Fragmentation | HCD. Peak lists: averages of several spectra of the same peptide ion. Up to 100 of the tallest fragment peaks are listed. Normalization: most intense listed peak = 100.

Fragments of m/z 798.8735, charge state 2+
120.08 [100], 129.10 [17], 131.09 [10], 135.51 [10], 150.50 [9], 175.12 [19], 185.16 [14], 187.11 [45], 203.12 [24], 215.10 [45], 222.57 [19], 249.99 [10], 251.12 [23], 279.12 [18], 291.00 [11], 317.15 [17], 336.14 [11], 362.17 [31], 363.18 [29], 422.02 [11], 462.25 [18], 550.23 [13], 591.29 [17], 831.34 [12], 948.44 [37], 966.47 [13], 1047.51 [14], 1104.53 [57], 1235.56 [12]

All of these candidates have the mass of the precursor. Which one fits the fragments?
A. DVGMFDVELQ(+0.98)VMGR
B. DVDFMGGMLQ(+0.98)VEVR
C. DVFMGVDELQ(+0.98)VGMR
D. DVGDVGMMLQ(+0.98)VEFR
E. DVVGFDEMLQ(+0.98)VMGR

Which one? C, DVFMGVDELQ(+0.98)VGMR.

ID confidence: near certain
Assigned peaks: 120.08 is immonium F; 1104.53 is y(10); 215.10 is b(2); 187.11 is a(2); 948.44 is y(8); 362.17 is b(3); 363.18 is y(3); 251.12 is int(FM-CO); 175.12 is y(1); 462.25 is y(4); 279.12 is int(FM); 591.29 is y(5); 1047.51 is y(9); 550.23 is b(5); 1235.56 is y(11); 336.14 is int(FMG)